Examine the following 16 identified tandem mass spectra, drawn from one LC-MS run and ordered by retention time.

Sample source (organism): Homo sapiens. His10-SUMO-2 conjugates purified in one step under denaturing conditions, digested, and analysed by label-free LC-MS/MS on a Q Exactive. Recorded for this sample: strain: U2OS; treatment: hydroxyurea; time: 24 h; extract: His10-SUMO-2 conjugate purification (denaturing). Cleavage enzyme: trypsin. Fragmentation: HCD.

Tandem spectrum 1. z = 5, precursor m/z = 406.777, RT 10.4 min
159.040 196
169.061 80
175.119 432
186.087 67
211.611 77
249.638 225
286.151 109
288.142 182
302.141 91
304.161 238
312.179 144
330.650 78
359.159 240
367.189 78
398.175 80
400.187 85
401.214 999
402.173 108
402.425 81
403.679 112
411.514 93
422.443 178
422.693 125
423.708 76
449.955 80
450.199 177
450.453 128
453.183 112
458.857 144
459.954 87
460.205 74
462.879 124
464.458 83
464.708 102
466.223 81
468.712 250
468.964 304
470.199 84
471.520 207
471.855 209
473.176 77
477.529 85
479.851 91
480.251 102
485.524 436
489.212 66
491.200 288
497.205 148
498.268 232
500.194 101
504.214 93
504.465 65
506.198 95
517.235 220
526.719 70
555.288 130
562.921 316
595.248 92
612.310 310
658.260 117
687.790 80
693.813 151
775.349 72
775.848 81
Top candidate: (+43.01)-DGQHYGDDRHGHGGPPER [0.99]
Bonds covered: 11 of 17
Fragment ions:
ion	m/z
b_1+	159.04
y_1+	175.12
y_4++	249.64
y_2-H2O+	286.15
y_2+	304.16
y_10+++	367.19
y_3+	401.21
y_13+++	462.88
internal-HYGD	473.18
y_4-H2O+	480.25
y_4+	498.27
y_14+++	517.24
y_5+	555.29
y_15+++	562.92
y_6+	612.31
y_13++	693.81
y_14++	775.35
y_14++ isotope	775.85

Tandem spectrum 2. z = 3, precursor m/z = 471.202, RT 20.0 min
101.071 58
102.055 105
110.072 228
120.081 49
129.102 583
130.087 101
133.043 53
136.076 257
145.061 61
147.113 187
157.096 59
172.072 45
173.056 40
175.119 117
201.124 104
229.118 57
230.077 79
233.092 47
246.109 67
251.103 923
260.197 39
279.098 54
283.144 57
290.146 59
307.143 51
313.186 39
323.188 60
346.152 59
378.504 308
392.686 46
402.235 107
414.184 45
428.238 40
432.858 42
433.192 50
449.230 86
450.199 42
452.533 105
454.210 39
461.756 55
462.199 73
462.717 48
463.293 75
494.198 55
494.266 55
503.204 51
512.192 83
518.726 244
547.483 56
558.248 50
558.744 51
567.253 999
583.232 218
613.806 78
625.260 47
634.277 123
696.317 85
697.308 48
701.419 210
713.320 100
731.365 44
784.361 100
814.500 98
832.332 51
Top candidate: DYPHRC(+57.02)EFC(+57.02)K [0.99]
Bonds covered: 7 of 9
Fragment ions:
ion	m/z
imm. E	102.06
imm. H	110.07
imm. F	120.08
y_1-H2O+	129.10
y_1-NH3+	130.09
imm. C(cam)	133.04
imm. Y	136.08
y_1+	147.11
a_2+	251.10
b_2+	279.10
y_2+	307.14
y_7+++	346.15
y_8+++	378.50
y_9+++	432.86
y_9+++ isotope	433.19
y_6++	450.20
y_3+	454.21
y_7++	518.73
y_8-H2O++	558.25
y_8-NH3++	558.74
y_8++	567.25

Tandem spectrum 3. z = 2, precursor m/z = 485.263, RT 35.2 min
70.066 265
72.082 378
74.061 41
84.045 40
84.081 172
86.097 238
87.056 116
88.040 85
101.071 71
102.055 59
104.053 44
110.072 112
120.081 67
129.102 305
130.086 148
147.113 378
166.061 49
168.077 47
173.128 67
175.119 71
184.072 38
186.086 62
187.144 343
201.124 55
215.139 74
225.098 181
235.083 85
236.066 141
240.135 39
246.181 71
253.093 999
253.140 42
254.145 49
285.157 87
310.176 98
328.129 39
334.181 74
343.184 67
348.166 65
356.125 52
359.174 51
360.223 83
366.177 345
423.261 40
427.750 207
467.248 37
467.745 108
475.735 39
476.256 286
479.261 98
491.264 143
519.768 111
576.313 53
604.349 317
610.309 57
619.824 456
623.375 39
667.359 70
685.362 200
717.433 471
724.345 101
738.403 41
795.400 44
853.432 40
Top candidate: DHLLMNVK [0.99]
Bonds covered: 7 of 7
Fragment ions:
ion	m/z
imm. V	72.08
imm. K-NH3	84.08
imm. L/I	86.10
imm. N	87.06
a_1+	88.04
imm. M	104.05
imm. H	110.07
y_1-H2O+	129.10
y_1-NH3+	130.09
y_1+	147.11
a_2+	225.10
b_2-H2O+	235.08
b_4++	240.14
y_2+	246.18
b_2+	253.09
b_3-H2O+	348.17
internal-LMN	359.17
y_3+	360.22
b_3+	366.18
y_7++	427.75
precursor-H2O++	476.26
b_4+	479.26
y_4+	491.26
y_5+	604.35
y_6+	717.43
b_6+	724.35

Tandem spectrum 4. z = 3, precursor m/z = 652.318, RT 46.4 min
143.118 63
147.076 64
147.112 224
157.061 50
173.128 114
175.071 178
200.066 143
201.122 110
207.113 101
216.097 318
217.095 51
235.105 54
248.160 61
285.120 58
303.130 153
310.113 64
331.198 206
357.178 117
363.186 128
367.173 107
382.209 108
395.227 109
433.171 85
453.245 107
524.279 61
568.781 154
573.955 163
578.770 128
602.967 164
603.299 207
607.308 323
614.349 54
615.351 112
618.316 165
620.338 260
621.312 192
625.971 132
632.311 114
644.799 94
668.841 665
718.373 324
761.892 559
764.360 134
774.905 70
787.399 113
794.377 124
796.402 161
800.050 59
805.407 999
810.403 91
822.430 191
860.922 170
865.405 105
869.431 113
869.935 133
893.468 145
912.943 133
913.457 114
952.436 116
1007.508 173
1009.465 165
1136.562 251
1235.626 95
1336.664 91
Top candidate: (+43.01)-SSQSSVTVENASKPDFTK [0.99]
Bonds covered: 15 of 17
Fragment ions:
ion	m/z
internal-SS-CO	147.08
y_1+	147.11
internal-SS-H2O	157.06
internal-VT-CO	173.13
internal-SS	175.07
b_2-H2O+	200.07
internal-VT	201.12
internal-SQ	216.10
y_2+	248.16
internal-SQS-H2O	285.12
internal-SQS	303.13
y_3+	395.23
b_4+	433.17
y_10++	568.78
y_5+	607.31
y_11++	618.32
y_12++	668.84
y_13++	718.37
y_14++	761.89
y_15-H2O++	796.40
y_15++	805.41
y_7+	822.43
y_16-NH3++	860.92
y_16++	869.43
y_16++ isotope	869.94
y_8+	893.47
y_17++	912.94
y_9+	1007.51
y_10+	1136.56
y_11+	1235.63
y_12+	1336.66

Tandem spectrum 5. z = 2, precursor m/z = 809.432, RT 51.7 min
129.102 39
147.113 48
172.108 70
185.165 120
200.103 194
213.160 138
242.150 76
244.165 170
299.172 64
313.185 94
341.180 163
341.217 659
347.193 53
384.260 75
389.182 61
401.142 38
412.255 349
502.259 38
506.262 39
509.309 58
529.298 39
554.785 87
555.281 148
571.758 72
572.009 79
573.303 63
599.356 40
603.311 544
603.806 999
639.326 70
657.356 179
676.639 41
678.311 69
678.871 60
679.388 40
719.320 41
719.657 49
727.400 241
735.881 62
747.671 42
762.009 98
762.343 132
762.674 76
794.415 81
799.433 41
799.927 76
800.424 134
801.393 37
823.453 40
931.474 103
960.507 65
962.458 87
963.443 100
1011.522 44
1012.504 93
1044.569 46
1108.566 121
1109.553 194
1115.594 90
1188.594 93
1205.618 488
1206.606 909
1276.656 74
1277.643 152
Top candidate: VLQAPPPDVGN(+0.98)GEVPK [0.90]
Bonds covered: 9 of 15
Fragment ions:
ion	m/z
y_1-H2O+	129.10
y_1+	147.11
internal-QA-CO	172.11
a_2+	185.17
internal-QA	200.10
b_2+	213.16
internal-LQ	242.15
y_2+	244.17
b_3+	341.22
a_4+	384.26
b_4+	412.26
internal-PPPDV	506.26
b_5+	509.31
y_5+	529.30
y_11++	555.28
y_12++	603.81
y_13++	639.33
y_8+	800.42
y_10+	1012.50
y_11+	1109.55
y_12-H2O+	1188.59
y_12+	1206.61
y_13+	1277.64

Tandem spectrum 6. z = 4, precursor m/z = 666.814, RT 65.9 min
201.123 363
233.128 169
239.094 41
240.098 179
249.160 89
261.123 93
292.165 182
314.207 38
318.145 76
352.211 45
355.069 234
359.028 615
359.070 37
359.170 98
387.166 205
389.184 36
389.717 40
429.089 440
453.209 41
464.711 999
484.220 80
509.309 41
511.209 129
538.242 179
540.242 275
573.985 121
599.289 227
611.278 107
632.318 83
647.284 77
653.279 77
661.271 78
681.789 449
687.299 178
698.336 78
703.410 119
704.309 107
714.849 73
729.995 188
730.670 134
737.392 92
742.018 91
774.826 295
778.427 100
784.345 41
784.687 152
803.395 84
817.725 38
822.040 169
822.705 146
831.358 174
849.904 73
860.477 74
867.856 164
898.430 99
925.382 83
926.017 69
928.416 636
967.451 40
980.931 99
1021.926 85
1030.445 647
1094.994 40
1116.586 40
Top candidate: SLIYKPLDGEWGTNPRDEEC(+57.02)ER [0.90]
Bonds covered: 9 of 21
Fragment ions:
ion	m/z
b_2+	201.12
b_3+	314.21
y_10++	653.28
y_11++	681.79
y_17+++	687.30
y_18+++	730.00
y_12++	774.83
y_19+++	784.35
y_20+++	822.04
y_14++	867.86
y_15++	925.38
y_17-NH3++	1021.93
y_17++	1030.45
b_10+	1116.59

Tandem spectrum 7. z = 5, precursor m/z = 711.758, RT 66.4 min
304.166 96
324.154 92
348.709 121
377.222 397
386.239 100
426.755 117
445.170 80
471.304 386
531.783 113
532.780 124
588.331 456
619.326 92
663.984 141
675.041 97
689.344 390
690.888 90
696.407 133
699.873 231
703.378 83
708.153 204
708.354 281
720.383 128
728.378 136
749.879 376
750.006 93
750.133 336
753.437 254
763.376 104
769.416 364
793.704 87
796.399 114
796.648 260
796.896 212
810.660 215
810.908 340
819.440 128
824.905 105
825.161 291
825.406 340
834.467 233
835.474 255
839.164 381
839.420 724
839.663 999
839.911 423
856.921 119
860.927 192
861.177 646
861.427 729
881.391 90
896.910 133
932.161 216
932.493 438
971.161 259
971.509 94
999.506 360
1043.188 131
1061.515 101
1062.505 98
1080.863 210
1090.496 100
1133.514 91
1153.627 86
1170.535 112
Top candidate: LSGGGGESDGFFHPEGQPQRLPQPPEVGPQPARK via the M+1 peak [0.90]
Bonds covered: 11 of 33
Fragment ions:
ion	m/z
internal-PPE	324.15
y_6++	348.71
y_7++	377.22
y_8++	426.76
y_4+	471.30
y_11++	588.33
y_18+++	675.04
y_6+	696.41
precursor-NH3^5	708.15
precursor-NH3^5 isotope	708.35
y_7+	753.44
y_21+++	769.42
b_23+++	793.70
y_15++	835.47
y_25+++	932.16
y_25+++ isotope	932.49
y_27+++	999.51
y_29+++	1061.52
y_21++	1153.63

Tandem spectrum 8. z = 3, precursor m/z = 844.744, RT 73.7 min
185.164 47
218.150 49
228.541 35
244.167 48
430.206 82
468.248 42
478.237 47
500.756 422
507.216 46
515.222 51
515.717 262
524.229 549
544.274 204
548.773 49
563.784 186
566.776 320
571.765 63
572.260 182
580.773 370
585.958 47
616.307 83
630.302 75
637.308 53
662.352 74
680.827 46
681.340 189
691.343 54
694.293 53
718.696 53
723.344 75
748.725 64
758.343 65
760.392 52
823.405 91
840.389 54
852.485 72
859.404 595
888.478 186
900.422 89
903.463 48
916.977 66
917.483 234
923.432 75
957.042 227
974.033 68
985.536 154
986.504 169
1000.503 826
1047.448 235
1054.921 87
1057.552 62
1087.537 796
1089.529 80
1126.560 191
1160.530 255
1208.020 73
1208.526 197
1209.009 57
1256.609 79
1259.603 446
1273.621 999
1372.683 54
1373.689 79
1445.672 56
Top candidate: SQERDNLGM(+15.99)LVWSPNQNLSEAK [0.90]
Bonds covered: 8 of 21
Fragment ions:
ion	m/z
y_2+	218.15
y_9++	500.76
b_9-H2O++	515.22
b_9-NH3++	515.72
b_9++	524.23
y_10++	544.27
b_10-H2O++	571.77
b_10-NH3++	572.26
b_10++	580.77
b_11++	630.30
y_11++	637.31
b_12++	723.34
b_13-NH3++	758.34
precursor-CH4SO+++	823.41
b_8+	900.42
y_8+	903.46
y_9+	1000.50
b_9+	1047.45
y_10+	1087.54
b_10+	1160.53
y_11-NH3+	1256.61
b_11+	1259.60
y_11+	1273.62
y_12+	1372.68
y_12+ isotope	1373.69
b_12+	1445.67

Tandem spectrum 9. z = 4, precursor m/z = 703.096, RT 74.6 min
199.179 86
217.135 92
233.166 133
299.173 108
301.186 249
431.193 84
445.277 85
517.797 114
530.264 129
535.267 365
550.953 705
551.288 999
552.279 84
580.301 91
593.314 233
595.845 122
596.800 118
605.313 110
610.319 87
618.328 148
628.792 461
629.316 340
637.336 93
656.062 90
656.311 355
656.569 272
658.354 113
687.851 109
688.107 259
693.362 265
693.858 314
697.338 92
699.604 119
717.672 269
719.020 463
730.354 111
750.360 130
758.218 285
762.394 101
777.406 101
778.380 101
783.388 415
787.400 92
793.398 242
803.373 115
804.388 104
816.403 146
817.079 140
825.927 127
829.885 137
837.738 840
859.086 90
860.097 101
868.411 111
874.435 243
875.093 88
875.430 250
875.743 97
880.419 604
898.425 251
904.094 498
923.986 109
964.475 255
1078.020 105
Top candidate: VAQYVVREEEM(+15.99)GEEEEVEREIIK [0.90]
Bonds covered: 8 of 22
Fragment ions:
ion	m/z
b_3+	299.17
y_10++	637.34
y_12++	730.35
y_18+++	750.36
y_19+++	783.39
y_20+++	837.74
y_14++	868.41
y_21+++	880.42
y_22+++	904.09

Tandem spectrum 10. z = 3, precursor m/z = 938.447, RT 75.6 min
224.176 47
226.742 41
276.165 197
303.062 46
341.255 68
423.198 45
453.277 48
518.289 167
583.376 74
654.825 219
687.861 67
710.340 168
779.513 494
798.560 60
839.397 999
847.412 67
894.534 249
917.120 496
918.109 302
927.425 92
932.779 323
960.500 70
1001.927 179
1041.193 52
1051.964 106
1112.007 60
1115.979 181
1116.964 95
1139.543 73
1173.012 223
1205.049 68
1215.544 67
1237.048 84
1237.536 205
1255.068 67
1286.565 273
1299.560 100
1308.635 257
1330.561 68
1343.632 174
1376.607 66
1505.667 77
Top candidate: KLVELEVEC(+57.02)M(+15.99)EEPNHLDVDLETR [0.90]
Bonds covered: 11 of 22
Fragment ions:
ion	m/z
b_2-H2O+	224.18
y_2+	276.17
b_3+	341.26
b_4-NH3+	453.28
y_4+	518.29
b_5+	583.38
y_11++	654.83
y_12-H2O++	710.34
y_7+	847.41
b_15++	927.43
precursor-NH3+++	932.78
y_8+	960.50
y_16++	1001.93
y_18++	1115.98
b_19-H2O++	1139.54
b_20++	1205.05
y_20++	1237.05
y_21++	1286.57
y_11+	1308.64
b_11+	1376.61
b_12+	1505.67

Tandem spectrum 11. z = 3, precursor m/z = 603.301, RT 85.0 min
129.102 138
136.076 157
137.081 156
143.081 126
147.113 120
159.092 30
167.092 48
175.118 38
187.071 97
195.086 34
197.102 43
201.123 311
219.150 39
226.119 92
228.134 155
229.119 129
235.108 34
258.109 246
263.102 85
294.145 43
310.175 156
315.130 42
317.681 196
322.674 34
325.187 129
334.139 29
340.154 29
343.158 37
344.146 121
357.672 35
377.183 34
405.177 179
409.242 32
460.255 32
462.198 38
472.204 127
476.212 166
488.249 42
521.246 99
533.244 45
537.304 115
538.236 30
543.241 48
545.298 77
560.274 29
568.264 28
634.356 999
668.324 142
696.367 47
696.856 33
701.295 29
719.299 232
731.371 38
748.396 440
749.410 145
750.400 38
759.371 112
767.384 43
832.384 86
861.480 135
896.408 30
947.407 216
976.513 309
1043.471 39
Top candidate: AADFAQDIDINPGAVYK [0.99]
Bonds covered: 13 of 16
Fragment ions:
ion	m/z
y_1-H2O+	129.10
imm. Y	136.08
b_2+	143.08
y_1+	147.11
internal-AD	187.07
internal-DI-CO	201.12
internal-PGA	226.12
internal-IN	228.13
internal-DI	229.12
internal-DF-CO	235.11
b_3+	258.11
internal-DF	263.10
y_2+	310.18
internal-AQD	315.13
y_6++	317.68
internal-INP	325.19
internal-ADF	334.14
internal-DIN	343.16
internal-DID	344.15
a_4+	377.18
b_4+	405.18
y_3+	409.24
internal-DFAQ	462.20
internal-QDID	472.20
b_5+	476.21
internal-PGAVY	488.25
y_5+	537.30
y_10++	545.30
y_6+	634.36
b_7-H2O+	701.30
b_7+	719.30
y_7-NH3+	731.37
y_7+	748.40
y_14-NH3++	767.38
b_8+	832.38
y_8+	861.48
b_9+	947.41
y_9+	976.51
b_10-NH3+	1043.47

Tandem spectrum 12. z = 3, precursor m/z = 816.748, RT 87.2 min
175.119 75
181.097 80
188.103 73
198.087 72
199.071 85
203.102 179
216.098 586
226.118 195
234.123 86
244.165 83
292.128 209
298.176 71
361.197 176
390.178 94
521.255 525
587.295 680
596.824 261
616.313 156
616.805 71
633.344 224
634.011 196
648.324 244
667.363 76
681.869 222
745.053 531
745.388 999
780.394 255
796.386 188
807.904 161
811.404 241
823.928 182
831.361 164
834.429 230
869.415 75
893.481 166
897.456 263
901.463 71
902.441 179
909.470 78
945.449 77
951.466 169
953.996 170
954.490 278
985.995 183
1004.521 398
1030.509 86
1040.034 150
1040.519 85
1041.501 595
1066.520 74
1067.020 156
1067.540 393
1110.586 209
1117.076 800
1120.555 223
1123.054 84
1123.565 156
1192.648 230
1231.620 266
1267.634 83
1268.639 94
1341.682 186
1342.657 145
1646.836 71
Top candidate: TNPGATLSMRPAPIPIEDPEWR [0.90]
Bonds covered: 10 of 21
Fragment ions:
ion	m/z
y_1+	175.12
a_2+	188.10
b_2-H2O+	198.09
b_2-NH3+	199.07
b_2+	216.10
internal-PGA	226.12
y_2+	361.20
y_8++	521.26
y_4+	587.30
y_20+++	745.05
y_20+++ isotope	745.39
y_6+	831.36
y_15++	897.46
y_16++	954.00
y_16++ isotope	954.49
y_17++	1004.52
y_18++	1040.03
y_8+	1041.50
y_20++	1117.08

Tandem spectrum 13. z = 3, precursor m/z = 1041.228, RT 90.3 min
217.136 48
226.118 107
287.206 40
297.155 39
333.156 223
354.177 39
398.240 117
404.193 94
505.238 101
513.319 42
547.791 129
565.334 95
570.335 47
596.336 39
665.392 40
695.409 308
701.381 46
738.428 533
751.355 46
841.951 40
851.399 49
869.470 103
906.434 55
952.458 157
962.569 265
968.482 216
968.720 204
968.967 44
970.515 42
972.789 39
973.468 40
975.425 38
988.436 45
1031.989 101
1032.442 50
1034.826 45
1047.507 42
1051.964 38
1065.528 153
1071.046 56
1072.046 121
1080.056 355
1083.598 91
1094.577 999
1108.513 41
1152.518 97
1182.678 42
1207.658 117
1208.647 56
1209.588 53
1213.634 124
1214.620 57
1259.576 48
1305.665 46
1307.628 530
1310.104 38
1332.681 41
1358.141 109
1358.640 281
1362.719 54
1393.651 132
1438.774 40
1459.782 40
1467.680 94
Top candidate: VVAQPSLPAVPQQSGGPAQTLPQMPAGPQIR via the M+1 peak [0.90]
Bonds covered: 10 of 30
Fragment ions:
ion	m/z
internal-QP	226.12
internal-AQP	297.16
internal-PQQ	354.18
b_4+	398.24
y_4+	513.32
y_10++	547.79
internal-PSLPAV	565.33
y_5+	570.34
b_7+	695.41
y_7+	738.43
y_8+	869.47
b_10+	962.57
y_21-H2O++	1071.05
y_21++	1080.06
y_10+	1094.58
y_11+	1207.66
y_24++	1213.63
b_15+	1459.78

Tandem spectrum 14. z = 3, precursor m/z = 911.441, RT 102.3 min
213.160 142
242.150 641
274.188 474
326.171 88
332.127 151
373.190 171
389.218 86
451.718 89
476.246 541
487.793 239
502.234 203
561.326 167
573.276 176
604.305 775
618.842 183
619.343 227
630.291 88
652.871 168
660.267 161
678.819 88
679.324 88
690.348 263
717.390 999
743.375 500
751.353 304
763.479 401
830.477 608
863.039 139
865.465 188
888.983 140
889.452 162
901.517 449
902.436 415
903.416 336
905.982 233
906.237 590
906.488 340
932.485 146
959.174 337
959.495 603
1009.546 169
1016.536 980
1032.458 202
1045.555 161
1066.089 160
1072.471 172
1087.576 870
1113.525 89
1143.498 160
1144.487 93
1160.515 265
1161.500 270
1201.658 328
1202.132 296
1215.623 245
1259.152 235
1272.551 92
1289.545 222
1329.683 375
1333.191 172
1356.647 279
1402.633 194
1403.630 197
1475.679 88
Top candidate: LQMEAGLC(+57.02)EEQLNQADALLQSDVR via the M+1 peak [0.90]
Bonds covered: 21 of 23
Fragment ions:
ion	m/z
b_2+	242.15
y_2+	274.19
internal-MEA	332.13
b_3+	373.19
y_3+	389.22
y_4+	476.25
b_4+	502.23
b_5+	573.28
y_5+	604.31
b_6+	630.29
y_6+	717.39
b_7+	743.38
y_7+	830.48
y_8+	901.52
b_8+	903.42
y_9+	1016.54
b_9+	1032.46
y_10+	1087.58
b_10-H2O+	1143.50
b_10+	1161.50
y_11+	1215.62
b_11+	1289.55
y_12+	1329.68
b_12+	1402.63
b_12+ isotope	1403.63

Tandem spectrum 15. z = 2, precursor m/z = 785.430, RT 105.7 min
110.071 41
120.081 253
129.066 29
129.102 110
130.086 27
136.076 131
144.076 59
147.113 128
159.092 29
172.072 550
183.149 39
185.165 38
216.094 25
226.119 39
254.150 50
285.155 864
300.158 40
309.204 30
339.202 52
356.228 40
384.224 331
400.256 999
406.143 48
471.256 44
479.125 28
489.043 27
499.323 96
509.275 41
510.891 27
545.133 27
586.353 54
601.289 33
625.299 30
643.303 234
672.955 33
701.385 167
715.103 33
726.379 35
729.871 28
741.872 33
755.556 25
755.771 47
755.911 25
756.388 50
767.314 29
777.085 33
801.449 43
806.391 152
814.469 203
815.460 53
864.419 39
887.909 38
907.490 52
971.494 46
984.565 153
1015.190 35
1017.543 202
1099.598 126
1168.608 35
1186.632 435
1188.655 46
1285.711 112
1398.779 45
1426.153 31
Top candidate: (+43.01)-QLVSDGLLDSVPGVK [0.99]
Bonds covered: 12 of 14
Fragment ions:
ion	m/z
y_1-H2O+	129.10
y_1-NH3+	130.09
a_1+	144.08
y_1+	147.11
b_1+	172.07
internal-VPG	254.15
b_2+	285.16
a_3+	356.23
b_3+	384.22
y_4+	400.26
b_4+	471.26
y_5+	499.32
y_6+	586.35
b_6-H2O+	625.30
b_6+	643.30
y_7+	701.39
b_7+	756.39
y_8+	814.47
y_10+	984.57
y_11+	1099.60
y_12+	1186.63
y_14+	1398.78

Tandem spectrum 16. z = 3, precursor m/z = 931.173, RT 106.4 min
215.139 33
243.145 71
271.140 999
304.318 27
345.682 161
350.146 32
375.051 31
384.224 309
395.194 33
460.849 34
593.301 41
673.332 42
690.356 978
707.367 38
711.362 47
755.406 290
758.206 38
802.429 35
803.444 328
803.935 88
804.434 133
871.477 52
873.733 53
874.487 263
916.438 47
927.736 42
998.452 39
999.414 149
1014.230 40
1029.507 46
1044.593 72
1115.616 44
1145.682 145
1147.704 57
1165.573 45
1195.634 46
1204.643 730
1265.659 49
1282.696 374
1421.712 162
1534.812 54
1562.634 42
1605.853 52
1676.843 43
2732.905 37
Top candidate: (+43.01)-NLLPAYRPNLSPPAEAGLALPPTGYR [0.90]
Bonds covered: 10 of 25
Fragment ions:
ion	m/z
a_2+	243.15
b_2+	271.14
y_6++	345.68
b_3+	384.22
internal-PPAE	395.19
y_5+	593.30
y_6-NH3+	673.33
y_6+	690.36
y_15++	755.41
y_7+	803.44
b_7+	871.48
y_8+	874.49
y_10+	1044.59
y_11+	1115.62
y_23-H2O++	1195.63
y_23++	1204.64
b_11-NH3+	1265.66
b_11+	1282.70
b_15+	1676.84